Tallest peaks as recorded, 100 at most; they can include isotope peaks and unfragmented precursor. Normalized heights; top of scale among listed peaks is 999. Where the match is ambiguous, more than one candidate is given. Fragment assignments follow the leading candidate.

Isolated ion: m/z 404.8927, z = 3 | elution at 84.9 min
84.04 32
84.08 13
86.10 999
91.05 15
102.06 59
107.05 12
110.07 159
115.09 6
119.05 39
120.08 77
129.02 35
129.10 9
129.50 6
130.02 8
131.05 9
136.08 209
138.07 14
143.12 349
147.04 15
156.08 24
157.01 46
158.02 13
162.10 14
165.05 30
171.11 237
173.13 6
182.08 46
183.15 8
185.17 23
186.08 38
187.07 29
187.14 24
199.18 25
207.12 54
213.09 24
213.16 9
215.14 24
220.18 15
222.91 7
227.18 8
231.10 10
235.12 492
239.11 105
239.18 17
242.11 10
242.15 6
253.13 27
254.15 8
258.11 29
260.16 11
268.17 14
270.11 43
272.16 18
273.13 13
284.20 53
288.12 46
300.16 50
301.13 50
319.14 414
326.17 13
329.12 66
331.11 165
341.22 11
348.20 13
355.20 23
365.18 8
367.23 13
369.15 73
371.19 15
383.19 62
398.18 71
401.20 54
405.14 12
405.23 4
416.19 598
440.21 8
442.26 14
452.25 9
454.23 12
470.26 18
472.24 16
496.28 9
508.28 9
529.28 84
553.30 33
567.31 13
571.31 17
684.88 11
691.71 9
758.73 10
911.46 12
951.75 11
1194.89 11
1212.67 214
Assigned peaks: 182.08 -> y1; 319.14 -> y2; 416.19 -> y3; 529.28 -> y4; 171.11 -> b2; 284.20 -> b3; 341.22 -> b4; 470.26 -> b5; 571.31 -> b6; 398.18 -> y3-18; 911.46 -> y8-18; 452.25 -> b5-18; 553.30 -> b6-18; 143.12 -> a2; 442.26 -> a5; 1212.67 -> precursor; 185.17 -> int. VL-28; 187.07 -> int. GE; 187.14 -> int. TL-28; 199.18 -> int. LI-28; 207.12 -> int. PH-28; 213.09 -> int. ET-18; 213.16 -> int. VL; 215.14 -> int. TL; 227.18 -> int. LI; 231.10 -> int. ET; 235.12 -> int. PH; 270.11 -> int. GET-18; 288.12 -> int. GET; 300.16 -> int. LGE; 348.20 -> int. IPH; 401.20 -> int. LGET; 84.04 -> Imm-E-18; 86.10 -> Imm-L/I; 102.06 -> Imm-E; 110.07 -> Imm-H; 136.08 -> Imm-Y
Interpretation: AVLGETLIPHY
Estimated probability: 0.99
Mods: none
Elemental formula: C57H89N13O16
Mass error: +1.0 ppm
Bonds covered: 9 of 10
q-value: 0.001
From protein: Antigen peptide transporter 2 (TAP2, Q03519)
Location: 162-172
Protein's organism: Homo sapiens
Precursor neutral mass: 1211.656 Da
Residues whose order the peaks leave open: A1-V2

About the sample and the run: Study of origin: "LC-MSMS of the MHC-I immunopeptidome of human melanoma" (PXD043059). The origin of the sample is Homo sapiens. Recorded for this sample: extract: MHC class I immunoprecipitated peptides. No protease was added before measurement. MS instrument: orbitrap.